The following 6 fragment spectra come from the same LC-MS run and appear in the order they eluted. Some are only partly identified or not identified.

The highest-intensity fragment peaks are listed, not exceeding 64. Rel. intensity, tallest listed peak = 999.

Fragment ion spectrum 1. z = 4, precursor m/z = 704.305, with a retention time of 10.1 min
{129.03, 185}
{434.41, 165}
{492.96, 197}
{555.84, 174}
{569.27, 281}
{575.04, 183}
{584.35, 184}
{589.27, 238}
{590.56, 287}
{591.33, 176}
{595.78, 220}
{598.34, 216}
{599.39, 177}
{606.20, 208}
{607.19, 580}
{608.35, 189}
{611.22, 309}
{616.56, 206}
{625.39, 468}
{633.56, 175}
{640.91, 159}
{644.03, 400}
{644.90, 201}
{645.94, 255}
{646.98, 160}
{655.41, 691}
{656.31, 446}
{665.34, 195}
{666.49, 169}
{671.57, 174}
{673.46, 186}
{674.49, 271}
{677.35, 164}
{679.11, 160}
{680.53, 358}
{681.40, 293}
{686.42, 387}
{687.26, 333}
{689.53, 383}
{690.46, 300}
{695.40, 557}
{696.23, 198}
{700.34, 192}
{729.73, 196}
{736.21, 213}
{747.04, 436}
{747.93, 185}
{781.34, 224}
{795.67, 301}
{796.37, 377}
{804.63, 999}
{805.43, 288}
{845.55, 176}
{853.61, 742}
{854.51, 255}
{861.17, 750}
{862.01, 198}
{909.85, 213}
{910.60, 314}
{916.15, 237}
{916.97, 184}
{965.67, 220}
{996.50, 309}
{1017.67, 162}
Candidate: GKDSYETSQLDDQSAETHSHKQS[+79.9663]R (prob. 45%); or GKDSYETSQLDDQS[+79.9663]AETHSHKQSR (prob. 25%); or GKDSYETSQLDDQSAETHS[+79.9663]HKQSR (prob. 15%)
Localization is not certain.
Fragment matches for the first candidate:
{129.03, 185} unknown
{434.41, 165} unknown
{492.96, 197} unknown
{555.84, 174} unknown
{569.27, 281} unknown
{575.04, 183} unknown
{584.35, 184} unknown
{589.27, 238} unknown
{590.56, 287} unknown
{591.33, 176} unknown
{595.78, 220} unknown
{598.34, 216} y4
{599.39, 177} unknown
{606.20, 208} unknown
{607.19, 580} y15(3+)
{608.35, 189} unknown
{611.22, 309} unknown
{616.56, 206} unknown
{625.39, 468} unknown
{633.56, 175} unknown
{640.91, 159} unknown
{644.03, 400} unknown
{644.90, 201} unknown
{645.94, 255} unknown
{646.98, 160} unknown
{655.41, 691} unknown
{656.31, 446} unknown
{665.34, 195} unknown
{666.49, 169} unknown
{671.57, 174} unknown
{673.46, 186} unknown
{674.49, 271} y11(2+)
{677.35, 164} unknown
{679.11, 160} unknown
{680.53, 358} unknown
{681.40, 293} unknown
{686.42, 387} unknown
{687.26, 333} unknown
{689.53, 383} y12-H3PO4(2+)
{690.46, 300} unknown
{695.40, 557} unknown
{696.23, 198} unknown
{700.34, 192} unknown
{729.73, 196} unknown
{736.21, 213} unknown
{747.04, 436} y13-H3PO4(2+)
{747.93, 185} unknown
{781.34, 224} b7
{795.67, 301} y13(2+)
{796.37, 377} unknown
{804.63, 999} y14-H3PO4(2+) or b15-H2O(2+)
{805.43, 288} unknown
{845.55, 176} unknown
{853.61, 742} y14(2+)
{854.51, 255} unknown
{861.17, 750} unknown
{862.01, 198} unknown
{909.85, 213} y15(2+)
{910.60, 314} unknown
{916.15, 237} unknown
{916.97, 184} unknown
{965.67, 220} unknown
{996.50, 309} b9
{1017.67, 162} y17(2+)

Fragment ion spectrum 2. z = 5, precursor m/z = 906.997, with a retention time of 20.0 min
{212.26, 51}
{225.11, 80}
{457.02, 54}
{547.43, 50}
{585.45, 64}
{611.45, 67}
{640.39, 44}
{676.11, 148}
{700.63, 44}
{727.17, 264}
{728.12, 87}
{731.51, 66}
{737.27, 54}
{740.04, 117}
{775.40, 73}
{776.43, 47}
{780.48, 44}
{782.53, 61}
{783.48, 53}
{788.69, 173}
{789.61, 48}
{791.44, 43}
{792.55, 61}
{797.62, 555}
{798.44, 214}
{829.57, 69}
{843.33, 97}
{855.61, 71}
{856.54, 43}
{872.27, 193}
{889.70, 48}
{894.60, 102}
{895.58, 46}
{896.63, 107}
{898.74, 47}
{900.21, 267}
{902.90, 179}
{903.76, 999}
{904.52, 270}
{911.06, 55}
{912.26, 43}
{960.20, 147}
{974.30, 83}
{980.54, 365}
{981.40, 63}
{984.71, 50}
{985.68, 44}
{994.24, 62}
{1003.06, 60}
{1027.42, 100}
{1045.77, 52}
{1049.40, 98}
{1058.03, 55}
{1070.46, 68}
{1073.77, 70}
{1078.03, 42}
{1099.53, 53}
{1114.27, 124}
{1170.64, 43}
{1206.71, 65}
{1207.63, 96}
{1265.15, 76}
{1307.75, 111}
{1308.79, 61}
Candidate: HSQGLRDQGNQEQDPNISN[+0.9840]GEEEEEKEPGEVGTHNDNQER (prob. 40%)
Fragment matches:
{212.26, 51} unknown
{225.11, 80} b2
{457.02, 54} unknown
{547.43, 50} b10(2+)
{585.45, 64} y10(2+)
{611.45, 67} b11(2+)
{640.39, 44} unknown
{676.11, 148} b12(2+)
{700.63, 44} unknown
{727.17, 264} y13(2+)
{728.12, 87} unknown
{731.51, 66} unknown
{737.27, 54} unknown
{740.04, 117} b13(2+)
{775.40, 73} y6
{776.43, 47} unknown
{780.48, 44} unknown
{782.53, 61} unknown
{783.48, 53} unknown
{788.69, 173} unknown
{789.61, 48} unknown
{791.44, 43} y14(2+)
{792.55, 61} unknown
{797.62, 555} b14(2+)
{798.44, 214} unknown
{829.57, 69} unknown
{843.33, 97} y22(3+)
{855.61, 71} unknown
{856.54, 43} unknown
{872.27, 193} y23(3+)
{889.70, 48} unknown
{894.60, 102} unknown
{895.58, 46} unknown
{896.63, 107} unknown
{898.74, 47} unknown
{900.21, 267} unknown
{902.90, 179} b16(2+)
{903.76, 999} parent-H2O(5+)
{904.52, 270} unknown
{911.06, 55} unknown
{912.26, 43} unknown
{960.20, 147} unknown
{974.30, 83} y26-H2O(3+)
{980.54, 365} y26(3+)
{981.40, 63} unknown
{984.71, 50} unknown
{985.68, 44} unknown
{994.24, 62} unknown
{1003.06, 60} b18(2+)
{1027.42, 100} b27(3+)
{1045.77, 52} unknown
{1049.40, 98} y18(2+)
{1058.03, 55} unknown
{1070.46, 68} y9
{1073.77, 70} unknown
{1078.03, 42} unknown
{1099.53, 53} unknown
{1114.27, 124} unknown
{1170.64, 43} unknown
{1206.71, 65} y21(2+)
{1207.63, 96} b33(3+)
{1265.15, 76} unknown
{1307.75, 111} y23(2+)
{1308.79, 61} unknown

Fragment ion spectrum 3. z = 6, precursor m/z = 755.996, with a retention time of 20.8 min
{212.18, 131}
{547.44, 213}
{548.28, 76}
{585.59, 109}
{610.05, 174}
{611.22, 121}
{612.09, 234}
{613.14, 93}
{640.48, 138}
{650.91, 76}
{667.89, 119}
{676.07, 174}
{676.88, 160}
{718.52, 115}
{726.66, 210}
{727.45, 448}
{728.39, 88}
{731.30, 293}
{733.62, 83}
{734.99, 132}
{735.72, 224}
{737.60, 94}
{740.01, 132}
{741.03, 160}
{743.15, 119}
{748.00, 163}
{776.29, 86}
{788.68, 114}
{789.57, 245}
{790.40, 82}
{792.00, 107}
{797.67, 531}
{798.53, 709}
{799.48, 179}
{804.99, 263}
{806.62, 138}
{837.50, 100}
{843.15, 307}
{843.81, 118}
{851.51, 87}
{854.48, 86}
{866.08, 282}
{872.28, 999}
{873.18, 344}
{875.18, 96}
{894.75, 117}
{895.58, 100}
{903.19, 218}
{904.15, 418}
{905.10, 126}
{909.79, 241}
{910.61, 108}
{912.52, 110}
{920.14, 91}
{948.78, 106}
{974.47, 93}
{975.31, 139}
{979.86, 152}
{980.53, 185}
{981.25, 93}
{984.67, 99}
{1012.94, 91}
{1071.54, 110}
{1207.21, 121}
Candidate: HSQGLRDQGNQEQDPNISNGEEEEEKEPGEVGTHNDNQ[+0.9840]ER (prob. 40%); or HSQGLRDQGNQEQDPNISNGEEEEEKEPGEVGTHNDN[+0.9840]QER (prob. 30%); or HSQGLRDQGNQEQDPNISNGEEEEEKEPGEVGTHN[+0.9840]DNQER (prob. 15%)
Localization is not certain.
Fragment matches for the first candidate:
{212.18, 131} unknown
{547.44, 213} y4 or b10(2+)
{548.28, 76} unknown
{585.59, 109} unknown
{610.05, 174} unknown
{611.22, 121} unknown
{612.09, 234} unknown
{613.14, 93} unknown
{640.48, 138} unknown
{650.91, 76} unknown
{667.89, 119} unknown
{676.07, 174} b12(2+)
{676.88, 160} unknown
{718.52, 115} unknown
{726.66, 210} unknown
{727.45, 448} y13(2+)
{728.39, 88} unknown
{731.30, 293} unknown
{733.62, 83} unknown
{734.99, 132} unknown
{735.72, 224} unknown
{737.60, 94} unknown
{740.01, 132} b13(2+)
{741.03, 160} unknown
{743.15, 119} unknown
{748.00, 163} unknown
{776.29, 86} y6
{788.68, 114} unknown
{789.57, 245} unknown
{790.40, 82} unknown
{792.00, 107} y14(2+)
{797.67, 531} b14(2+)
{798.53, 709} unknown
{799.48, 179} unknown
{804.99, 263} unknown
{806.62, 138} unknown
{837.50, 100} unknown
{843.15, 307} y22(3+)
{843.81, 118} unknown
{851.51, 87} unknown
{854.48, 86} unknown
{866.08, 282} unknown
{872.28, 999} y23(3+)
{873.18, 344} unknown
{875.18, 96} unknown
{894.75, 117} unknown
{895.58, 100} unknown
{903.19, 218} b16(2+)
{904.15, 418} unknown
{905.10, 126} unknown
{909.79, 241} unknown
{910.61, 108} unknown
{912.52, 110} unknown
{920.14, 91} unknown
{948.78, 106} unknown
{974.47, 93} unknown
{975.31, 139} unknown
{979.86, 152} unknown
{980.53, 185} unknown
{981.25, 93} unknown
{984.67, 99} unknown
{1012.94, 91} unknown
{1071.54, 110} y9
{1207.21, 121} y21(2+) or b33(3+)

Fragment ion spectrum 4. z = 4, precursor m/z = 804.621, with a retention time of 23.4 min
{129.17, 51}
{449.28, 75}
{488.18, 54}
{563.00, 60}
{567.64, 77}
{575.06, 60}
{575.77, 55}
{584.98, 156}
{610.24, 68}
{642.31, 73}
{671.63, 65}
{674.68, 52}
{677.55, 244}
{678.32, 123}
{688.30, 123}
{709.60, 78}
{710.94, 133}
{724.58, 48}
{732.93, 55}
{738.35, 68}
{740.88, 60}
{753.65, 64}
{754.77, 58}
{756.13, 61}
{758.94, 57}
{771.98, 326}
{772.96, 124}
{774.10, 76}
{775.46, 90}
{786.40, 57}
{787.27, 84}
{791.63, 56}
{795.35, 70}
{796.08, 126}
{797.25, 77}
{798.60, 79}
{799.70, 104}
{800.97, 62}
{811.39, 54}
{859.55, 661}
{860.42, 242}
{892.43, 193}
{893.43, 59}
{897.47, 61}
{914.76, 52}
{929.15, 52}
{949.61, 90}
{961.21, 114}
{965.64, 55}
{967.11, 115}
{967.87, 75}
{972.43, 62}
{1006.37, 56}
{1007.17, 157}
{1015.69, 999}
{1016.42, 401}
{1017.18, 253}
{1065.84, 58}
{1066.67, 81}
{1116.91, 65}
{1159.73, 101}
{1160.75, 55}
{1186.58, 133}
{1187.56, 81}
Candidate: DQQRNPGTSTTPSQPNSAGVQDTEMGPCRR (prob. 90%)
Modified residues: none | Theoretical neutral mass: 3214.4480 Da | Cleavages seen: 7 of 29
Fragment matches:
{129.17, 51} unknown
{449.28, 75} b8(2+)
{488.18, 54} unknown
{563.00, 60} unknown
{567.64, 77} unknown
{575.06, 60} unknown
{575.77, 55} unknown
{584.98, 156} b11-H2O(2+)
{610.24, 68} unknown
{642.31, 73} b5
{671.63, 65} unknown
{674.68, 52} unknown
{677.55, 244} y19(3+)
{678.32, 123} unknown
{688.30, 123} unknown
{709.60, 78} unknown
{710.94, 133} unknown
{724.58, 48} unknown
{732.93, 55} unknown
{738.35, 68} unknown
{740.88, 60} unknown
{753.65, 64} unknown
{754.77, 58} unknown
{756.13, 61} unknown
{758.94, 57} unknown
{771.98, 326} unknown
{772.96, 124} unknown
{774.10, 76} unknown
{775.46, 90} unknown
{786.40, 57} unknown
{787.27, 84} unknown
{791.63, 56} unknown
{795.35, 70} unknown
{796.08, 126} unknown
{797.25, 77} unknown
{798.60, 79} b15(2+)
{799.70, 104} unknown
{800.97, 62} unknown
{811.39, 54} unknown
{859.55, 661} y16(2+)
{860.42, 242} unknown
{892.43, 193} unknown
{893.43, 59} unknown
{897.47, 61} b8
{914.76, 52} unknown
{929.15, 52} unknown
{949.61, 90} y8
{961.21, 114} unknown
{965.64, 55} unknown
{967.11, 115} y18(2+)
{967.87, 75} unknown
{972.43, 62} unknown
{1006.37, 56} unknown
{1007.17, 157} unknown
{1015.69, 999} y19(2+)
{1016.42, 401} unknown
{1017.18, 253} unknown
{1065.84, 58} unknown
{1066.67, 81} unknown
{1116.91, 65} unknown
{1159.73, 101} unknown
{1160.75, 55} unknown
{1186.58, 133} b11
{1187.56, 81} b11 iso1

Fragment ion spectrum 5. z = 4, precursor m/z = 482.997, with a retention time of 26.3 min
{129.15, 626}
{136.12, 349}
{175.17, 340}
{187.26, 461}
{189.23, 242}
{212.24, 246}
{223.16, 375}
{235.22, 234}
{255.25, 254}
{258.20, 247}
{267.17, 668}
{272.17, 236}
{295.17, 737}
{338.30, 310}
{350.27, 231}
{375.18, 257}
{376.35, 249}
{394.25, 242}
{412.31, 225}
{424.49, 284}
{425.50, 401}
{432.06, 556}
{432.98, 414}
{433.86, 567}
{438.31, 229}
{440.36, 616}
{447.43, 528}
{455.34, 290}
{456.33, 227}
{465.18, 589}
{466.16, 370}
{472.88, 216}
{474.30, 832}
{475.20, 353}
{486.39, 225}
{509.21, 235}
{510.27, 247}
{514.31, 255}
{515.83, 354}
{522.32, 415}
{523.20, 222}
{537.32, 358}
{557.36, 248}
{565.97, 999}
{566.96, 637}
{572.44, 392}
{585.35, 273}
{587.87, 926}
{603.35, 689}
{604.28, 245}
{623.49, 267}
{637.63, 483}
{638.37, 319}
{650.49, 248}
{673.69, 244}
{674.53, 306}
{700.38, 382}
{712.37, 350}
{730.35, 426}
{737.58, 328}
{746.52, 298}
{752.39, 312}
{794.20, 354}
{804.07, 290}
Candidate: TLKIEN[+0.9840]VSYQDKGNYR (prob. 90%)
Modified residues: deamidation on N6 | Theoretical neutral mass: 1927.9640 Da | Cleavages seen: 11 of 15
Fragment matches:
{129.15, 626} unknown
{136.12, 349} imm Y
{175.17, 340} y1
{187.26, 461} a2
{189.23, 242} unknown
{212.24, 246} unknown
{223.16, 375} unknown
{235.22, 234} unknown
{255.25, 254} y4(2+)
{258.20, 247} unknown
{267.17, 668} unknown
{272.17, 236} unknown
{295.17, 737} unknown
{338.30, 310} y2
{350.27, 231} unknown
{375.18, 257} unknown
{376.35, 249} unknown
{394.25, 242} unknown
{412.31, 225} unknown
{424.49, 284} unknown
{425.50, 401} unknown
{432.06, 556} unknown
{432.98, 414} unknown
{433.86, 567} unknown
{438.31, 229} b4-H2O
{440.36, 616} unknown
{447.43, 528} unknown
{455.34, 290} unknown
{456.33, 227} unknown
{465.18, 589} unknown
{466.16, 370} unknown
{472.88, 216} unknown
{474.30, 832} unknown
{475.20, 353} unknown
{486.39, 225} unknown
{509.21, 235} y4
{510.27, 247} unknown
{514.31, 255} unknown
{515.83, 354} unknown
{522.32, 415} y8(2+)
{523.20, 222} unknown
{537.32, 358} unknown
{557.36, 248} unknown
{565.97, 999} y9(2+)
{566.96, 637} unknown
{572.44, 392} y14(3+)
{585.35, 273} b5
{587.87, 926} unknown
{603.35, 689} unknown
{604.28, 245} unknown
{623.49, 267} unknown
{637.63, 483} unknown
{638.37, 319} unknown
{650.49, 248} unknown
{673.69, 244} unknown
{674.53, 306} unknown
{700.38, 382} b6
{712.37, 350} unknown
{730.35, 426} unknown
{737.58, 328} y12(2+)
{746.52, 298} unknown
{752.39, 312} y6
{794.20, 354} y13(2+)
{804.07, 290} unknown

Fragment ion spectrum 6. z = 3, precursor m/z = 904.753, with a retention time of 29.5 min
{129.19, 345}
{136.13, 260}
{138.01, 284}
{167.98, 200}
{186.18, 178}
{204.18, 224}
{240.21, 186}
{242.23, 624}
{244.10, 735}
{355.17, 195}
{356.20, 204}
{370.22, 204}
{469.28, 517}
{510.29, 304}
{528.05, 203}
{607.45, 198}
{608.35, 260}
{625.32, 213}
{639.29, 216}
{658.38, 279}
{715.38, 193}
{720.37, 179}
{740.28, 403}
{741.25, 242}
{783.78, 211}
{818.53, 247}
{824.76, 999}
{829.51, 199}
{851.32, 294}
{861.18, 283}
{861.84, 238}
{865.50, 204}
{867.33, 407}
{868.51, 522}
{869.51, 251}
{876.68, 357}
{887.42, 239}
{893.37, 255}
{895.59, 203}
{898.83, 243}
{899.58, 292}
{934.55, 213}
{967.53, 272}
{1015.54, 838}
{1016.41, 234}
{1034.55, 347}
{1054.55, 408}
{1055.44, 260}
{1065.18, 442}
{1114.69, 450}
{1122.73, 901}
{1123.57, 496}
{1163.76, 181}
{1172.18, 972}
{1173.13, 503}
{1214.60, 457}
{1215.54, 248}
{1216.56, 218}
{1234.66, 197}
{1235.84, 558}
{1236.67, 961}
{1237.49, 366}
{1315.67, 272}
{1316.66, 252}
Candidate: IQKVDVYDEGSYTC[+57.0215]SVQTQ[+0.9840]HEPK (prob. 98%)
Modified residues: carbamidomethylation on C14 and deamidation on Q19 | Theoretical neutral mass: 2711.2385 Da | Cleavages seen: 17 of 22
Fragment matches:
{129.19, 345} y1-H2O
{136.13, 260} imm Y
{138.01, 284} unknown
{167.98, 200} unknown
{186.18, 178} unknown
{204.18, 224} unknown
{240.21, 186} unknown
{242.23, 624} b2
{244.10, 735} y2
{355.17, 195} y3-H2O
{356.20, 204} y3-NH3
{370.22, 204} b3
{469.28, 517} b4
{510.29, 304} y4
{528.05, 203} y9(2+)
{607.45, 198} unknown
{608.35, 260} unknown
{625.32, 213} unknown
{639.29, 216} y5
{658.38, 279} y11(2+)
{715.38, 193} unknown
{720.37, 179} unknown
{740.28, 403} y6 or y12(2+)
{741.25, 242} unknown
{783.78, 211} y13(2+)
{818.53, 247} a7 or y21-H2O(3+)
{824.76, 999} y21(3+)
{829.51, 199} b7-NH3
{851.32, 294} y7-NH3
{861.18, 283} unknown
{861.84, 238} unknown
{865.50, 204} unknown
{867.33, 407} y22(3+)
{868.51, 522} y7
{869.51, 251} y7 iso1
{876.68, 357} y15(2+)
{887.42, 239} unknown
{893.37, 255} unknown
{895.59, 203} unknown
{898.83, 243} parent-H2O(3+)
{899.58, 292} unknown
{934.55, 213} unknown
{967.53, 272} y8
{1015.54, 838} y17(2+)
{1016.41, 234} unknown
{1034.55, 347} unknown
{1054.55, 408} y9
{1055.44, 260} y9 iso1
{1065.18, 442} y18(2+)
{1114.69, 450} unknown
{1122.73, 901} y19(2+)
{1123.57, 496} unknown
{1163.76, 181} unknown
{1172.18, 972} y20(2+)
{1173.13, 503} unknown
{1214.60, 457} y10
{1215.54, 248} y10 iso1
{1216.56, 218} unknown
{1234.66, 197} b11
{1235.84, 558} unknown
{1236.67, 961} unknown
{1237.49, 366} unknown
{1315.67, 272} y11
{1316.66, 252} y11 iso1

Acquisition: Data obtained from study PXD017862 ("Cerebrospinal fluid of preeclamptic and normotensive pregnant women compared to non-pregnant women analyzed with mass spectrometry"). The sample is from Homo sapiens. Conditions of this sample: material: cerebrospinal fluid. Digested with trypsin. The peptide ions were fragmented by HCD; the mass spectrometer was Orbitrap Fusion Lumos. Fragment tolerance: 0.5 m/z.